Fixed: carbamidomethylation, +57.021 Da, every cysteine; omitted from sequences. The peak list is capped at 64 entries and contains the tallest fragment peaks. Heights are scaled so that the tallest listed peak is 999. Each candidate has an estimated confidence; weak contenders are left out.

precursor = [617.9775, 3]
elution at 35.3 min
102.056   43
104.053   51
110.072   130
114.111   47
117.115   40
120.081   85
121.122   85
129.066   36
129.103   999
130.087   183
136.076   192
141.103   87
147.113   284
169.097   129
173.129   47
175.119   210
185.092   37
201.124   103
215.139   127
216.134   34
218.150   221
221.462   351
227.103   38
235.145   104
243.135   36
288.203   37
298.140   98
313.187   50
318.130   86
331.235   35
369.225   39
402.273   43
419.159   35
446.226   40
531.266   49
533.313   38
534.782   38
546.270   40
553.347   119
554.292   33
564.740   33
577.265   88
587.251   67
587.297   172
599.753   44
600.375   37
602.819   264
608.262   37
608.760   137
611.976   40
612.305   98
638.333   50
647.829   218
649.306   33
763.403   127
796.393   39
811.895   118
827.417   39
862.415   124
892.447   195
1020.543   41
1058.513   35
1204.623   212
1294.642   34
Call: KTTDMAPSKETEMALAK
Estimated probability: 0.99
Modified residues: none | Formula: C77H134N20O28S2 | Precursor error: -0.6 ppm | Source protein: Microtubule-associated protein 4 (MAP4, P27816) | Measured neutral mass: 1850.911 Da | Residues whose order the peaks leave open: T3-D4, T11-E12
Annotated peaks:
mz,ion
102.056,imm(E)
104.053,imm(M)
129.103,y1-H2O
130.087,y1-NH3
147.113,y1
201.124,y2-NH3
218.150,y2
313.187,b3-H2O
318.130,int. TTD
331.235,y3
402.273,y4
419.159,int. TDMA
446.226,b4
533.313,y5
554.292,y10²⁺
577.265,b5
602.819,y11²⁺
611.976,precursor-H2O³⁺
612.305,precursor-NH3³⁺
638.333,y12²⁺
763.403,y7
811.895,y15²⁺
862.415,y16²⁺
892.447,y8
1020.543,y9
1204.623,y11

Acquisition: Origin (species): Homo sapiens. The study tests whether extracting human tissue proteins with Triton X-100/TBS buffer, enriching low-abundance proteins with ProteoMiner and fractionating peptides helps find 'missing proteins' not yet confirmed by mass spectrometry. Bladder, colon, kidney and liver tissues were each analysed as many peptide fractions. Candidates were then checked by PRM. Sample details: material: kidney tissue; method: LC-MS/MS, Q Exactive HF. Fragmentation technique: HCD.